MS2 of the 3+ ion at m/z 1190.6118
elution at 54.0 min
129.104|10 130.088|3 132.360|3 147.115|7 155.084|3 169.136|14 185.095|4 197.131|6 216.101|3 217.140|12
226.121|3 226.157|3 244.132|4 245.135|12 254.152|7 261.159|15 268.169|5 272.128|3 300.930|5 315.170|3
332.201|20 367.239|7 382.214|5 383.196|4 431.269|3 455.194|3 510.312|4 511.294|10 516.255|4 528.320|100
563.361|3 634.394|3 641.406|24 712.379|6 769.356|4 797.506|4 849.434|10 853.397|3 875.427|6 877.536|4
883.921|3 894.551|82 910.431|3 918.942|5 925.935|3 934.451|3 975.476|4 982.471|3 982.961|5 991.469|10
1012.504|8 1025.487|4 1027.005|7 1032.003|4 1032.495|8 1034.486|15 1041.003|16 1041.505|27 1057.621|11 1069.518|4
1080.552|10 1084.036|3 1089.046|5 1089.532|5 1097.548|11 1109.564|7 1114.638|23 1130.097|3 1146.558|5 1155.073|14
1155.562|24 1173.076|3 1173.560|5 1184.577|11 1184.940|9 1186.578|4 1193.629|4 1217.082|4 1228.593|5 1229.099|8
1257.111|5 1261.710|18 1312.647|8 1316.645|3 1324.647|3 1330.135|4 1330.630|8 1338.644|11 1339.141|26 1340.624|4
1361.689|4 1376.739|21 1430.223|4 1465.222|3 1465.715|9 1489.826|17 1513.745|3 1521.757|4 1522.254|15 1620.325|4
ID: LMSPSPVHYGDKPNENTNVIDFGYPGVLPVANK
How sure: near certain
Modified residues: none
Theoretical neutral mass: 3568.7661 Da
Precursor error: +13.3 ppm
Bonds covered: 22 of 32
Measured neutral mass: 3568.814 Da
Order not fixed by the main ion series: L1-M2, S3-S5, P6-V7, P13-N16, P25-V27, V30-A31
Fragment assignments: 528.32 = y5; 894.55 = y9; 1041.51 = b19^2 M+1; 1339.14 = b24^2 M+1; 641.41 = y6; 1114.64 = y11; 1376.74 = y13; 1261.71 = y12; 1489.83 = y14; 1041.00 = b19^2; 261.16 = y2; 169.14 = int. PV-CO; 245.14 = b2; 217.14 = a2; 1338.64 = b24^2; 1097.55 = b20^2; 1057.62 = y10; 849.43 = b8; 991.47 = b18^2; 511.29 = y5-NH3; 129.10 = y1-H2O; 1465.72 = b27^2 M+1; 1184.94 = p-NH3^3; 1229.10 = b22^2 M+1; 1032.50 = b19-NH3^2; 1312.65 = b12; 1012.50 = b9; 1330.63 = b24-NH3^2 M+1; 254.15 = int. PGV; 147.12 = y1; 367.24 = int. PGVL; 197.13 = int. PV; 712.38 = b7; 268.17 = int. PVA; 382.21 = int. PVAN; 1257.11 = b23^2; 1146.56 = b21-NH3^2; 1228.59 = b22^2; 982.96 = b18-NH3^2; 185.10 = int. SP; 1330.14 = b24-NH3^2; 1032.00 = b19-H2O^2; 1069.52 = b10; 1521.76 = b28^2; 1193.63 = y22^2; 244.13 = y2-NH3; 516.26 = b5; 272.13 = int. SPS; 431.27 = y4; 155.08 = int. PG; 563.36 = int. PGVLPV; 934.45 = b17^2; 982.47 = b18-H2O^2; 130.09 = y1-NH3; 883.92 = b16^2; 1465.22 = b27^2; 226.16 = int. KP; 925.94 = b17-NH3^2; 455.19 = int. PNEN; 315.17 = y3-NH3; 216.10 = int. NT

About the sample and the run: The proteins underwent trypsin digestion. Acquired on Q Exactive HF-X with HCD.